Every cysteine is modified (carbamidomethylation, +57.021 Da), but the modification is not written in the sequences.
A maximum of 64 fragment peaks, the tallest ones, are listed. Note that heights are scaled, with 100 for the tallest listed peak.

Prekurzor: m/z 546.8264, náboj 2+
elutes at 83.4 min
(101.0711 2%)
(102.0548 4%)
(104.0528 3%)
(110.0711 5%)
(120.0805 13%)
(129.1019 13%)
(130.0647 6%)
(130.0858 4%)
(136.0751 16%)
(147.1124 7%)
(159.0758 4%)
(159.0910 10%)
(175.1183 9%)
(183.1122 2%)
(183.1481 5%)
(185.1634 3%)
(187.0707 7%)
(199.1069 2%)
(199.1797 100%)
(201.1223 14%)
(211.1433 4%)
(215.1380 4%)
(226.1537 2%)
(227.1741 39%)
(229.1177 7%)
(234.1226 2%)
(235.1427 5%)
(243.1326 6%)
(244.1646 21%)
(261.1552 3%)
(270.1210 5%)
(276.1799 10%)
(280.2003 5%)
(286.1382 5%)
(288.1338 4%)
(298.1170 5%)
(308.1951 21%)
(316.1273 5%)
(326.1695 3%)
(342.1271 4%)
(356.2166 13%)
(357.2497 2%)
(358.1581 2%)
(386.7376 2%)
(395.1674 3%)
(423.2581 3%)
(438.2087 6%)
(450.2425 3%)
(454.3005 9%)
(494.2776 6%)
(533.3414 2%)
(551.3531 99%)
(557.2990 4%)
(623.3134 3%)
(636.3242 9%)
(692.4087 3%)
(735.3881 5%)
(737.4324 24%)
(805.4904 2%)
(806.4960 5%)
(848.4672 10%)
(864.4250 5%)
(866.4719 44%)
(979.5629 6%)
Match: LIEWPPLPK [firm, 99%]
Modified residues: none; Elemental formula: C55H85N11O12; Bond coverage: 8 of 8; Measured neutral mass: 1091.638 Da
Interpreted peaks: 102.0548 = imm. E, 129.1019 = y1-H2O, 130.0858 = y1-NH3, 147.1124 = y1, 159.0910 = imm. W, 183.1481 = int(PL-CO), 199.1797 = a2, 211.1433 = int(PL), 215.1380 = int(IE-CO), 226.1537 = y2-H2O, 227.1741 = b2, 243.1326 = int(IE), 244.1646 = y2, 276.1799 = y5^2, 288.1338 = int(EW-CO), 298.1170 = int(EW-H2O), 308.1951 = int(PPL), 316.1273 = int(EW), 356.2166 = b3, 357.2497 = y3, 454.3005 = y4, 494.2776 = int(WPPL), 551.3531 = y5, 737.4324 = y6, 848.4672 = y7-H2O, 866.4719 = y7, 979.5629 = y8
Probable second peptide in the scan: DLEVWFQR [z=2] - 175.1183 = y1, 229.1177 = b2, 358.1581 = b3, 450.2425 = y3, 636.3242 = y4, 735.3881 = y5

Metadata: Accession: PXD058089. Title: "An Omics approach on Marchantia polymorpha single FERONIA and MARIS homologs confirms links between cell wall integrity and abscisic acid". The sample was sourced from Marchantia polymorpha. Sample details: run type: fraction series; material: thallus with rhizoids; pooled conditions: Tak-1, Tak-2, Mpfer-1, Mpmri-1; extract: strong cation exchange fractionation; fraction: SCX fraction 8. Digestion enzyme: trypsin. Fragmentation was carried out by HCD, with Q Exactive Plus as the instrument.